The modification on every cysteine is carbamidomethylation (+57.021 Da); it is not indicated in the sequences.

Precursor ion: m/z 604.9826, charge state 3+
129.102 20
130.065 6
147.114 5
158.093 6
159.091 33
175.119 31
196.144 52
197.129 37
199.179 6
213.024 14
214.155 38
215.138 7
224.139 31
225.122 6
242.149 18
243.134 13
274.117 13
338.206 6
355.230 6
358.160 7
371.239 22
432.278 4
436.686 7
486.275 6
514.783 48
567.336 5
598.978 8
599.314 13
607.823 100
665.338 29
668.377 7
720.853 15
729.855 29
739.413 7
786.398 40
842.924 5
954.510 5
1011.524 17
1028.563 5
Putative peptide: QLIEDWGGGTATGRPVR
Certainty: 99%
Alternatives: none in contention
Modified residues: none | Mass error: -1.0 ppm | Share of listed intensity explained: 82% | Bonds covered: 8 of 16 | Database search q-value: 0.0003 | From protein: Formate dehydrogenase beta subunit (SAMN04488557_0829, A0A1I7MZG5) | Protein positions: 361-377
Peak assignments: 158.093 y1-NH3, 159.091 immonium W, 175.119 y1, 197.129 internal PV, 214.155 a2, 215.138 internal IE-CO, 224.139 b2-H2O, 225.122 b2-NH3, 242.149 b2, 243.134 internal IE, 338.206 b3-NH3, 355.230 b3, 358.160 internal IED, 371.239 y3, 486.275 y10++, 514.783 y11++, 567.336 y5-NH3, 598.978 precursor-H2O+++, 599.314 b5, 607.823 y12++, 665.338 y13++, 668.377 y6-NH3, 720.853 y14-H2O++, 729.855 y14++, 739.413 y7-NH3, 786.398 y15++, 954.510 y10-NH3, 1011.524 y11-NH3, 1028.563 y11

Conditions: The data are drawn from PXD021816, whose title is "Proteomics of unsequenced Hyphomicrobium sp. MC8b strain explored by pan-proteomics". The sample was taken from Hyphomicrobium sp. MC8b. The sample: strain: MC8b; material: cells; medium: mineral minimal medium; time: exponential phase; genome: PRJEB40967. Digestion was done with trypsin. The experiment used Q Exactive HF as its mass spectrometer.